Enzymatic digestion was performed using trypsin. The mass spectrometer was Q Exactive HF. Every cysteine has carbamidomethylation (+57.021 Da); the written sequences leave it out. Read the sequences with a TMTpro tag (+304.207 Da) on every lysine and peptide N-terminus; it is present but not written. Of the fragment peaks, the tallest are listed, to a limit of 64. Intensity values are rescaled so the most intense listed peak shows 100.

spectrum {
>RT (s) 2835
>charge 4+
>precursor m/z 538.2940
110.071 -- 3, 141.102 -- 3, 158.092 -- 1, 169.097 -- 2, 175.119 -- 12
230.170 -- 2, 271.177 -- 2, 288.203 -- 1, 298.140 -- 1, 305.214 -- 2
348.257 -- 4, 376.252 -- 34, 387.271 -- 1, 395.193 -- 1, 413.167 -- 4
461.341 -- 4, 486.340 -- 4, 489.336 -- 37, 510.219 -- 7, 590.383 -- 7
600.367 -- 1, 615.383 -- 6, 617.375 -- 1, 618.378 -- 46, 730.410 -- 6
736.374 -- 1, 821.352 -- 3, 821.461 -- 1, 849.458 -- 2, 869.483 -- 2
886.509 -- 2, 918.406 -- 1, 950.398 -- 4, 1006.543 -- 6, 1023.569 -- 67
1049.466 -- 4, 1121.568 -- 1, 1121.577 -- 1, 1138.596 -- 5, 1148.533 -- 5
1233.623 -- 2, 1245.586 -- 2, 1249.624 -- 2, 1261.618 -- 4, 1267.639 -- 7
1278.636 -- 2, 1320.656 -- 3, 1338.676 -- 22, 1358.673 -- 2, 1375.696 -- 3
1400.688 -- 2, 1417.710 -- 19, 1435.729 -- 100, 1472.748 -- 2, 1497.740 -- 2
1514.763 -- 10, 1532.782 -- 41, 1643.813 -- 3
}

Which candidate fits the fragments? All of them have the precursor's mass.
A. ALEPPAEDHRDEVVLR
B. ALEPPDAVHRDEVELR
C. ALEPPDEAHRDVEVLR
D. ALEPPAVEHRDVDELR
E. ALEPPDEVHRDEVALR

A = ALEPPAEDHRDEVVLR. Matched b and y ion counts: 16 for A, 8 for B, 13 for C, 9 for D and 8 for E.

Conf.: 0.99
Explained peaks: y1 (175.119), y2 (288.203), y3 (387.271), y4 (486.340), y5 (615.383), y6 (730.410), y7 (886.509), y8 (1023.569), y9 (1138.596), y10 (1267.639), y11 (1338.676), y12 (1435.729), y13 (1532.782), b1 (376.252), b2 (489.336), b3 (618.378), y1-NH3 (158.092), y2-NH3 (271.177), y7-NH3 (869.483), y8-NH3 (1006.543), y9-NH3 (1121.568), y10-H2O (1249.624), y11-H2O (1320.656), y12-H2O (1417.710), y13-H2O (1514.763), y14-H2O (1643.813), b3-H2O (600.367), a1 (348.257), a2 (461.341), a3 (590.383), int(PA-CO) (141.102), int(PA) (169.097), int(PAE) (298.140), int(EPPA) (395.193), int(PAED) (413.167), int(PPAED) (510.219), H immonium (110.071), tag ion (305.214)